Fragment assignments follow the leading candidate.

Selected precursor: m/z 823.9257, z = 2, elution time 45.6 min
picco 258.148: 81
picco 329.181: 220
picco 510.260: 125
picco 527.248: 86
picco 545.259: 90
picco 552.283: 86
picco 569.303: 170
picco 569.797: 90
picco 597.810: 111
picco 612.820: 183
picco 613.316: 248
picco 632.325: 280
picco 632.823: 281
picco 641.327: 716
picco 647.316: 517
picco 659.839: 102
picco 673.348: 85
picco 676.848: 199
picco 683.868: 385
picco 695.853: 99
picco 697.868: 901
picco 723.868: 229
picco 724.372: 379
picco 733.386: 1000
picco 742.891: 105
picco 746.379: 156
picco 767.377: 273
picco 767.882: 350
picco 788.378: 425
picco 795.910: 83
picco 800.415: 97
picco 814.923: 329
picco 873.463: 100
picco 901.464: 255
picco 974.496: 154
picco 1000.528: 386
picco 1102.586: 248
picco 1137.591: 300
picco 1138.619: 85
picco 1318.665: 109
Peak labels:
510.260,y(5)
647.316,y(6) +H
746.379,y(7) +V
974.496,y(9) +DI
1102.586,y(10) +K
1318.665,y(12) +SE
659.839,y(12)²⁺
723.868,y(14)²⁺ +GA
767.377,y(15)²⁺ +S
258.148,b(3) +ISG
329.181,b(4) +A
545.259,b(6) +SE
673.348,b(7) +K
788.378,b(8) +D
901.464,b(9) +I
1000.528,b(10) +V
1137.591,b(11) +H
569.303,b(11)²⁺
612.820,b(12)²⁺ +S
641.327,b(13)²⁺ +G
697.868,b(14)²⁺ +L
733.386,b(15)²⁺ +A
527.248,b(6)-H2O
632.325,b(13)-H2O²⁺
632.823,b(13)-NH3²⁺
724.372,b(15)-H2O²⁺
873.463,a(9)
814.923,precursor-H2O²⁺
613.316,b(12)²⁺ M+1
767.882,y(15)²⁺ M+1
Candidate sequences: {"ISGASEKDIVHSGLAY": "high"}
Molecular formula: C72H115N19O25
Theoretical neutral mass: 1645.8312 Da
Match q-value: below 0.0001
Species: Homo sapiens
Cleavage: one end was not made by the enzyme

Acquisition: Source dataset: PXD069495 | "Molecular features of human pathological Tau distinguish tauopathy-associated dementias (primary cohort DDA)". Sample from Homo sapiens. Sample details: material: cerebral cortex; clinical group: chronic traumatic encephalopathy; extract: sarkosyl-insoluble fraction. Digested with trypsin. Recorded on timsTOF Pro.